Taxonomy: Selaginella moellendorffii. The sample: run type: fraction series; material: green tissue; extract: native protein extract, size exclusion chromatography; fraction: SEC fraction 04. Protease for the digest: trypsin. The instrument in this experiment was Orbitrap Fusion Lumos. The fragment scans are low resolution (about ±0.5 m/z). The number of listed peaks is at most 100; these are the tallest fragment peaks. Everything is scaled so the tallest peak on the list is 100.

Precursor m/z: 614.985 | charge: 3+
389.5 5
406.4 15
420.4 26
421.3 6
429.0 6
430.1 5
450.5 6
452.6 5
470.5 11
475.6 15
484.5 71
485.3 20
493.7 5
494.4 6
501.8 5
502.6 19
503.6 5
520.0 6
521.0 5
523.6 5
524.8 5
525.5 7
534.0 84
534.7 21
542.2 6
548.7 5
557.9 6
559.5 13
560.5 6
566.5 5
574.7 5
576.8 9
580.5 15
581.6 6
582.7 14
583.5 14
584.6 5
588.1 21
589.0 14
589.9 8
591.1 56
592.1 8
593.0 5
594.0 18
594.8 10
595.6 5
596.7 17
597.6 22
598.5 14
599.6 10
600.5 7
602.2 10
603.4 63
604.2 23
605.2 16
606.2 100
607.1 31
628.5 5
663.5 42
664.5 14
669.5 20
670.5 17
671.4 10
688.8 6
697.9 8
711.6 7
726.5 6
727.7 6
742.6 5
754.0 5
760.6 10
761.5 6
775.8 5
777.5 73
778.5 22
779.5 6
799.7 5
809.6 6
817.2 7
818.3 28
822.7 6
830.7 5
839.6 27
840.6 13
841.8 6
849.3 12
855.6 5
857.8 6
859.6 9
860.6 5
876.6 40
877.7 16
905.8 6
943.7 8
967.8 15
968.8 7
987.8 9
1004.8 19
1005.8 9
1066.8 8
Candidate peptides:
1) KAHLM(+15.99)EIQVNGGTTAEK (high, 99%)
Monoisotopic mass: 1841.9305 Da
Bonds covered: 8 of 16
Residues whose order the peaks leave open: K1-H3, G11-K17
Peak assignments: y8++ 389.5, b7++ 420.4, b4 450.5, b8-H2O++ 475.6, b8++ 484.5, b9++ 534.0, y11++ 559.5, b10++ 591.1, b5 597.6, y7 663.5, y7 M+1 664.5, b6 726.5, y14++ 754.0, y8 777.5, y8 M+1 778.5, b7 839.6, b7 M+1 840.6, b16++ or y16-H2O++ 849.3, y9 876.6, y9 M+1 877.7, b8 967.8, b8 M+1 968.8, b9 1066.8